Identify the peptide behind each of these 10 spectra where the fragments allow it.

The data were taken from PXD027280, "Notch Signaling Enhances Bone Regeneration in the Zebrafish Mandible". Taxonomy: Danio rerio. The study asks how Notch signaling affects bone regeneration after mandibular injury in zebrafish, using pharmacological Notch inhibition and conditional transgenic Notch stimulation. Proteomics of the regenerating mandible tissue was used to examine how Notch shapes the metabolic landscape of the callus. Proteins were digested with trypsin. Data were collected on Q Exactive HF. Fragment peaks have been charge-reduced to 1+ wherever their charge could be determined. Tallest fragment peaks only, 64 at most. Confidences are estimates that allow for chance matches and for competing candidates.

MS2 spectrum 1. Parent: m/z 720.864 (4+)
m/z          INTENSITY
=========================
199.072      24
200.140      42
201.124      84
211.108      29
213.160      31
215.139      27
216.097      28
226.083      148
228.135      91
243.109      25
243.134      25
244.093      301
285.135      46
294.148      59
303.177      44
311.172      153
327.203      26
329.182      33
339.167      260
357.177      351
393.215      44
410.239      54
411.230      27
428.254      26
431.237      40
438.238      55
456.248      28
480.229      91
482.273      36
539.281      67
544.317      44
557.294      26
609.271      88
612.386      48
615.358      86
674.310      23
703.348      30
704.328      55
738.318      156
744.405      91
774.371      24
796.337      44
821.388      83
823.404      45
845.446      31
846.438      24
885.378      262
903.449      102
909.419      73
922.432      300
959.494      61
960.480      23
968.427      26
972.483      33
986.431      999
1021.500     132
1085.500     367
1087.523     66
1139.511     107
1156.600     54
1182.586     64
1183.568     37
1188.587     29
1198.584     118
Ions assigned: y3 +GAR at 303.177; y4 +Q at 431.237; y5 +L at 544.317; y6 +A at 615.358; y7 +E at 744.405; y8 +T at 845.446; y9 +N at 959.494; y11 +TQ at 1188.587; b6 at 796.337; b7 +I at 909.419; b9 +TE at 1139.511
Likeliest peptide: (cam)-AWHESQITEVQVQVTQNTEALQGAR
Probability correct: 20%
Also possible: AWH(cam)ESQITEVQVQVTQNTEALQGAR 15%; AWHE(cam)SQITEVQVQVTQNTEALQGAR 5%; none of these 60%

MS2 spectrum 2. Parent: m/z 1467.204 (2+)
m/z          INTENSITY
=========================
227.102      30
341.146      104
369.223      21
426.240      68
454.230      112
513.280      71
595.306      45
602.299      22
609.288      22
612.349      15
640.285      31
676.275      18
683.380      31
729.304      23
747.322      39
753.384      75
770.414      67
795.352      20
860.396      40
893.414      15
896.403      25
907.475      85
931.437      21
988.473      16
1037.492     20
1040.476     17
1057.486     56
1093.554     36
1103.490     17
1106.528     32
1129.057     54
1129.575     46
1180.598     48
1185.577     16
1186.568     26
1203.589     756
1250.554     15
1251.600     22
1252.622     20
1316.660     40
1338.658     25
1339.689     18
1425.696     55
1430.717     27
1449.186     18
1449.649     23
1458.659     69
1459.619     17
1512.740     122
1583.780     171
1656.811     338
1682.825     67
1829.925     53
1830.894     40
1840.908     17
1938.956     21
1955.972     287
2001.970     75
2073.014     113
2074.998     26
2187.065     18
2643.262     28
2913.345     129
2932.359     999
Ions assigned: y3 +PPR at 369.223; y4 +G at 426.240; y5 +S at 513.280; y6 +V at 612.349; y7 +A at 683.380; y8 +S at 770.414; y9 +H at 907.475; y11 +SV at 1093.554; y12 +S at 1180.598; y14 +SA at 1338.658; y15 +S at 1425.696; y16 +S at 1512.740; y17 +A at 1583.780; y18 +V at 1682.825; y19 +F at 1829.925; y21 +GD at 2001.970; y22 +A at 2073.014; y24++ +AL at 1129.057; y25++ +D at 1186.568; y28 +SAL at 2643.262; b7 at 676.275; b8 +A at 747.322; b9 +L at 860.396; b10 +A at 931.437; b11 +G at 988.473; b12 +D at 1103.490; b13 +F at 1250.554; y8-NH3 at 753.384; b8-H2O at 729.304
Likeliest peptide: SSDSALDALAGDFVASSSASSVHSAVSGPPR as its M+1 isotope
Probability correct: 99%
Taxon: Danio rerio

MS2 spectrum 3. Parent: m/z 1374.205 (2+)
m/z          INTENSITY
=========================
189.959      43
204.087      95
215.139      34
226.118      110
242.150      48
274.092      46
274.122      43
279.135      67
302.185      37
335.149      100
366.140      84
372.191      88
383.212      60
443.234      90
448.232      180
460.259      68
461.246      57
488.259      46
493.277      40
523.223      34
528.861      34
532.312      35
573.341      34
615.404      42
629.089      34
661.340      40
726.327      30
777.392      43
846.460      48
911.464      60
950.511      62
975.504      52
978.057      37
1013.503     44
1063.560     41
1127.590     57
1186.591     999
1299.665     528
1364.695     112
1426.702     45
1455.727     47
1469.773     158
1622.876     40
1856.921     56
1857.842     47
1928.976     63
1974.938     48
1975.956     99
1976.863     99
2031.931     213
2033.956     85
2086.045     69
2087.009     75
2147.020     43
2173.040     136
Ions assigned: y2 +C(cam)R at 335.149; y3 +I at 448.232; y5 +NV at 661.340; y10 at 1186.591; y11 +L at 1299.665; y13 +GI at 1469.773; y16 +EEQ(deam) at 1856.921; y19 +GTA at 2086.045; y20 +S at 2173.040; b2 +QL at 242.150; b4 +FA at 460.259; b5 +L at 573.341; b3-NH3 at 372.191; b4-NH3 at 443.234; p-NH3++ at 1364.695; int. IC(cam) at 274.122
Likeliest peptide: QLFALSGTAEEQ(deam)GILPDELANVIC(cam)R as its M+2 isotope
Probability correct: 65%
Also possible: QLFALSGTAEEQGILPDELANVIC(cam)R as its M+3 isotope 25%
Taxon: Danio rerio

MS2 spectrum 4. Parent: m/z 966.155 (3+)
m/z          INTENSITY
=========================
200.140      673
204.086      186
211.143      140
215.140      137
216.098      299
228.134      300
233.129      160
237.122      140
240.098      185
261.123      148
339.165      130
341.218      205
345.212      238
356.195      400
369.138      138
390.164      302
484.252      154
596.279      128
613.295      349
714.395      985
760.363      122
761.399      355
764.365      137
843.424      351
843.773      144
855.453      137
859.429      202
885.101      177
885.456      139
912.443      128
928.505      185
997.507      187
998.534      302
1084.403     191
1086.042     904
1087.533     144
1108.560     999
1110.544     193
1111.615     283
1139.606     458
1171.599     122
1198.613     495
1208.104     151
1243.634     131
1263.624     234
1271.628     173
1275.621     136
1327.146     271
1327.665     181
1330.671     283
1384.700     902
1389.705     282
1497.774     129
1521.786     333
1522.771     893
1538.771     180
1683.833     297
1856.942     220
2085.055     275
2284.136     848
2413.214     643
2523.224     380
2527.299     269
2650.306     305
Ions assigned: y7 at 855.453; y11 at 1327.665; y12 +G at 1384.700; y13 +L at 1497.774; y19++ at 1086.042; y20 +I at 2284.136; y21 +E at 2413.214; b2 +NL at 228.134; b3 +Q at 356.195; b4 +Q at 484.252; b5 +E at 613.295; b11 at 1271.628; y21-NH3++ at 1198.613; y22-H2O at 2523.224; b3-NH3 at 339.165; b5-NH3 at 596.279; a2 at 200.140
Likeliest peptide: NLQQEISDLTEQLGETGK(cam)SIHELEK
Probability correct: 30%
Also possible: NLQQEISDLTEQLGE(cam)TGKSIHELEK 5%; none of these 65%

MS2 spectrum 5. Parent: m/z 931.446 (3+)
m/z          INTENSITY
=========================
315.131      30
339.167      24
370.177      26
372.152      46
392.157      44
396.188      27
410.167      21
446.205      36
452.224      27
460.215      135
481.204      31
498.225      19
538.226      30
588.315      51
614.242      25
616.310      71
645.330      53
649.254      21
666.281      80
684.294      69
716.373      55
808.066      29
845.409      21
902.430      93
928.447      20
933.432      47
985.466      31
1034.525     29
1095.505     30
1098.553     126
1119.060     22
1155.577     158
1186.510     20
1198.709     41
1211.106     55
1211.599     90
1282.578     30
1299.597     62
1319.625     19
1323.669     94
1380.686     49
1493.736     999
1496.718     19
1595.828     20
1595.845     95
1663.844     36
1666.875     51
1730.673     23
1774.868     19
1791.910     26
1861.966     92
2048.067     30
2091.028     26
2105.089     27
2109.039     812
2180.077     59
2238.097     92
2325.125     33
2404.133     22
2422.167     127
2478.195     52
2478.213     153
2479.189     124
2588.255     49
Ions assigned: y4 at 460.215; y5 +K at 588.315; y6 +G at 645.330; y7 +A at 716.373; y8 +E at 845.409; y9 +G at 902.430; y11 +PV at 1098.553; y12 +G at 1155.577; y14 +PA at 1323.669; y15 +G at 1380.686; y16 +P(ox) at 1493.736; y18 +GL at 1663.844; y19 +Q at 1791.910; y22 +P(ox)GF at 2109.039; y23 +A at 2180.077; y24++ +G at 1119.060; y26++ +PS at 1211.106; y27 +G at 2478.195; b3 +GEQ at 315.131; b4 +G at 372.152; b8 at 684.294; b13 at 1186.510; b14 +L at 1299.597; y19-NH3 at 1774.868; y22-H2O at 2091.028; y26-NH3 at 2404.133; y28-H2O at 2588.255; b6-H2O at 538.226; b8-H2O at 666.281; b14-NH3 at 1282.578; int. P(ox)GPA at 339.167; int. P(ox)GPAG at 396.188; int. P(ox)GFQ at 446.205; int. P(ox)GFQGL at 616.310; y26++ isotope at 1211.599; y27 isotope at 2479.189
Likeliest peptide: GEQGPSGAP(ox)GFQGLP(ox)GPAGPVGEAGKP(ox)GDR
Probability correct: 70%
Also possible: none of these 30%

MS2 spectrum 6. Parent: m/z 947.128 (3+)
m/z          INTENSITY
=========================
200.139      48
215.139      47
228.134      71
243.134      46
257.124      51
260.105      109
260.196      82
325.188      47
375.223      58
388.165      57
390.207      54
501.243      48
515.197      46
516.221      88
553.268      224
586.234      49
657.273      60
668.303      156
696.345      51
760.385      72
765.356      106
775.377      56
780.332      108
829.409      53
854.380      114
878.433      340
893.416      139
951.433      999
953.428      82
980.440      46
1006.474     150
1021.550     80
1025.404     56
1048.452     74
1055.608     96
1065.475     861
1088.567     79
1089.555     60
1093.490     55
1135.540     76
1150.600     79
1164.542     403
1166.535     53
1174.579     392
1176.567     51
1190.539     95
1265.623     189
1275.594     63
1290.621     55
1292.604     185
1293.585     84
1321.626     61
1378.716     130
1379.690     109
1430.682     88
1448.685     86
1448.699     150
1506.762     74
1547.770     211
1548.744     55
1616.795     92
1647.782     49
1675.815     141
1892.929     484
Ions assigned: y3 +SQR at 390.207; y4 +Y at 553.268; y5 +D at 668.303; y6 +W at 854.380; y7 +P at 951.433; y8 +N at 1065.475; y9 +V at 1164.542; y10 +Q at 1292.604; y12 +GV at 1448.685; y13++ +T at 775.377; b7 at 765.356; b8 +L at 878.433; b10 +PI at 1088.567; b12 +SD at 1290.621; b13++ +T at 696.345; b14 +G at 1448.699; b15 +V at 1547.770; b16 +Q at 1675.815; y8-NH3 at 1048.452; y10-NH3 at 1275.594; b14-H2O at 1430.682; b16-H2O++ at 829.409; b21-NH3++ at 1135.540; a3 at 228.134
Likeliest peptide: APSDLSH(cam)LPISDTGVQVNPWDYSQR
Probability correct: 50%
Also possible: APSD(cam)LSHLPISDTGVQVNPWDYSQR 15%; (cam)-APSDLSHLPISDTGVQVNPWDYSQR 5%; none of these 30%

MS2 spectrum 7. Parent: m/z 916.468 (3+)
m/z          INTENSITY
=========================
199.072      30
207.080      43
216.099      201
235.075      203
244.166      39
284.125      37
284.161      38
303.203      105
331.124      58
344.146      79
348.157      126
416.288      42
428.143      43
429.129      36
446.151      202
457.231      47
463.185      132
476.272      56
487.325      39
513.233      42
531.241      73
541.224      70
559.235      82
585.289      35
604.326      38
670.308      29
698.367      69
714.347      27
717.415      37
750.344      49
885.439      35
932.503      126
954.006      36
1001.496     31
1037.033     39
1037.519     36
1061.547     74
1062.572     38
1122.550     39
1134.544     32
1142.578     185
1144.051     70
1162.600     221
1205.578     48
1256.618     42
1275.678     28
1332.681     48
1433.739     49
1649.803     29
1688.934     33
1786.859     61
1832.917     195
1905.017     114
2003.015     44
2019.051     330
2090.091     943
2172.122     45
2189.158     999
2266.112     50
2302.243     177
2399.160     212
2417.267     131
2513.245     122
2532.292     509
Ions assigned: y3 +GVK at 303.203; y4 +I at 416.288; y5 +A at 487.325; y5++ at 244.166; y15 at 1688.934; y18 +N(deam)SQ at 2019.051; y19 +A at 2090.091; y20 +V at 2189.158; y21 +I at 2302.243; y22 +D at 2417.267; y23 +D at 2532.292; b2 +SQ at 216.099; b3 +D at 331.124; b4 +D at 446.151; b5 +I at 559.235; y19-NH3++ at 1037.033; y20-NH3 at 2172.122; b2-NH3 at 199.072; b4-H2O at 428.143; b4-NH3 at 429.129; b5-H2O at 541.224; a5 at 531.241; int. DDI at 344.146
Likeliest peptide: SQDDIVAN(deam)SQNLRDQGIELYAIGVK
Probability correct: 35%
Also possible: SQDDIVANSQ(deam)NLRDQGIELYAIGVK 30%; SQDDIVANSQN(deam)LRDQGIELYAIGVK 15%; SQDDIVANSQNLRDQ(deam)GIELYAIGVK 5%
Taxon: Danio rerio

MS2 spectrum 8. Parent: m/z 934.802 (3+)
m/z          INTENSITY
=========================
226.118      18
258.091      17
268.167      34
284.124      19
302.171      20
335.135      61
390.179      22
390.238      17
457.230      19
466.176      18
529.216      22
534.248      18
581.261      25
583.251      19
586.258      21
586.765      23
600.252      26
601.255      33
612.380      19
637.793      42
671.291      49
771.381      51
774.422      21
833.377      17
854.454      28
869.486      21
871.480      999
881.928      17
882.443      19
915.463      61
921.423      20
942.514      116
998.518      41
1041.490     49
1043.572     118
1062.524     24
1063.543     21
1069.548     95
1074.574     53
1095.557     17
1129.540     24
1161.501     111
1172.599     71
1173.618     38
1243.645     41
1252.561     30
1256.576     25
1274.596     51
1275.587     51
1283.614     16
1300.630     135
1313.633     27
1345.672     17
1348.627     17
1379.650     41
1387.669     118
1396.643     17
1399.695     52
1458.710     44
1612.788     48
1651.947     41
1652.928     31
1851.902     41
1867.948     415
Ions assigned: y6 at 774.422; y7 +P at 871.480; y8 +A at 942.514; y9 +T at 1043.572; y10 +E at 1172.599; y11 +A at 1243.645; b7 at 601.255; b13 at 1161.501; b14 +L at 1274.596; b15 +L at 1387.669; b16 +A at 1458.710; y7-NH3 at 854.454; b7-H2O at 583.251; b14-H2O at 1256.576; b18-H2O at 1612.788
Likeliest peptide: ATN(deam)GAGQATSTAELLATAETAPPNFIQR
Probability correct: 75%
Also possible: ATNGAGQ(deam)ATSTAELLATAETAPPNFIQR 5%; none of these 20%

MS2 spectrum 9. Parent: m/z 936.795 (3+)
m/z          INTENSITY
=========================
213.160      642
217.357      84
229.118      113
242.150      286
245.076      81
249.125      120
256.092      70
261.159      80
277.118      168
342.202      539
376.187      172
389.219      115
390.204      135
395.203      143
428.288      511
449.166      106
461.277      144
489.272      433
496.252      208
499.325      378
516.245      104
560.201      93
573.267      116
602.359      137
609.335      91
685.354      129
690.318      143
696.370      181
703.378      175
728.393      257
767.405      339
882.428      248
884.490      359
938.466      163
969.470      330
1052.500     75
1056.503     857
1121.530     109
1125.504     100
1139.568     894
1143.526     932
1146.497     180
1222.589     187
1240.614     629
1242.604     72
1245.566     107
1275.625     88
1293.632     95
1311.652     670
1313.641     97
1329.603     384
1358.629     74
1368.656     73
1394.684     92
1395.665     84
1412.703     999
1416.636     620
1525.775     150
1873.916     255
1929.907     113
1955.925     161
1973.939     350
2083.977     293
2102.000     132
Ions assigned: y3 +GYR at 395.203; y4 +T at 496.252; y5 +L at 609.335; y6 +S at 696.370; y7 +A at 767.405; y8 +D at 882.428; y9 +S at 969.470; y10 +S at 1056.503; y11 +S at 1143.526; y12 +W at 1329.603; y13 +S at 1416.636; b2 +LQ at 242.150; b3 +F at 389.219; b6 +SQV at 703.378; b12-H2O at 1275.625
Likeliest peptide: LQFSQVGPTSFTVSWSSSDASLTGYR
Probability correct: 90%
Taxon: Danio rerio

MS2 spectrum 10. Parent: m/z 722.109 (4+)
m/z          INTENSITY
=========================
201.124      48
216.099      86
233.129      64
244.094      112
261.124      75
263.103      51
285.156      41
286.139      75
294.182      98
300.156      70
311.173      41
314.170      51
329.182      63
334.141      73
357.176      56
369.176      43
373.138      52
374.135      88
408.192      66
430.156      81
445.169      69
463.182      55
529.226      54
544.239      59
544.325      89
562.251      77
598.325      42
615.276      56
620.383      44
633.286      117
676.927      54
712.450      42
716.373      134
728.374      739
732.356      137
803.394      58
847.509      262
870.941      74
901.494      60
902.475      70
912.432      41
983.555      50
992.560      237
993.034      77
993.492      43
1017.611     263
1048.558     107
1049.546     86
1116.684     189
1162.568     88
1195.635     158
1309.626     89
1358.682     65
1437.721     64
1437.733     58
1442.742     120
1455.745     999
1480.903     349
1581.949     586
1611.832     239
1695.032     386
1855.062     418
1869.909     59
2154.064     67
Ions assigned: y2 +FK at 294.182; y4 +HL at 544.325; y6 +GD at 716.373; y7 +K(cam) at 901.494; y8 +F at 1048.558; y9 +F at 1195.635; y10 +Y at 1358.682; y11 +P at 1455.745; y11++ at 728.374; y13 +GV at 1611.832; y14++ +E at 870.941; y15 +E at 1869.909; y18 +AVN at 2154.064; b3 +GIE at 300.156; b5 +FD at 562.251; b6 +A at 633.286; b7 +V at 732.356; b8 +A at 803.394; y11-H2O at 1437.733; b5-H2O at 544.239; b6-H2O at 615.276; int. NE-CO at 216.099; int. PY-CO at 233.129; int. NE at 244.094; int. PY at 261.124; int. FD at 263.103; int. AVN at 285.156; int. DAV at 286.139; int. FDA at 334.141; int. DAVA at 357.176; int. NEE at 373.138; int. PYF at 408.192; int. NEEG at 430.156; int. EFDA at 463.182
Likeliest peptide: GIEFDAVAVNEEGVPYFFK(cam)GDHLFK
Probability correct: 70%
Also possible: none of these 30%